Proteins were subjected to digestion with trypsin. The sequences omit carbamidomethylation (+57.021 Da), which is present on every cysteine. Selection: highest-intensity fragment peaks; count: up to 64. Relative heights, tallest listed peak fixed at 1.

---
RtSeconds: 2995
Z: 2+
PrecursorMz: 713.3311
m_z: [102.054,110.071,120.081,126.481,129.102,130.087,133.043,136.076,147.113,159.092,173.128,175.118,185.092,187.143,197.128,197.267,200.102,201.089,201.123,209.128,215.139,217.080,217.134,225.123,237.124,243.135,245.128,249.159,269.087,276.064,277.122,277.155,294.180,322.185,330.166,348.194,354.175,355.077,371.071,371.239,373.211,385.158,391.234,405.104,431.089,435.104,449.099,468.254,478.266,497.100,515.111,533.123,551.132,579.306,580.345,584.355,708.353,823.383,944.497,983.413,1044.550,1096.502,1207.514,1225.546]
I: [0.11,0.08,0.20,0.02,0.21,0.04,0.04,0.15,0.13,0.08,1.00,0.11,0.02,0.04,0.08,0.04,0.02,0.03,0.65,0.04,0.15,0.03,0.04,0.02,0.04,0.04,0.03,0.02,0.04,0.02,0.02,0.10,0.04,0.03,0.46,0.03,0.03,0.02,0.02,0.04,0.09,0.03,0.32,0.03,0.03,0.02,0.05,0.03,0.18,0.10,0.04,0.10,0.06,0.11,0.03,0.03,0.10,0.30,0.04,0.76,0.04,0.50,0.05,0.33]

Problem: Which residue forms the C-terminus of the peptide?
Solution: K (lysine).

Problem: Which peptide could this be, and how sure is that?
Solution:
* SLEICDETSPFK - firm

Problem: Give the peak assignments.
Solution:
* 147.113 = y1
* 294.180 = y2
* 391.234 = y3
* 478.266 = y4
* 708.353 = y6
* 823.383 = y7
* 983.413 = y8
* 1096.502 = y9
* 1225.546 = y10
* 201.123 = b2
* 330.166 = b3
* 129.102 = y1-H2O
* 130.087 = y1-NH3
* 277.155 = y2-NH3
* 173.128 = a2
* 185.092 = int. SP
* 215.139 = int. LE-CO
* 217.134 = int. PF-CO
* 225.123 = int. LE-H2O
* 243.135 = int. LE
* 245.128 = int. PF
* 276.064 = int. CD
* 102.054 = immonium E
* 120.081 = immonium F
* 133.043 = immonium C(cam)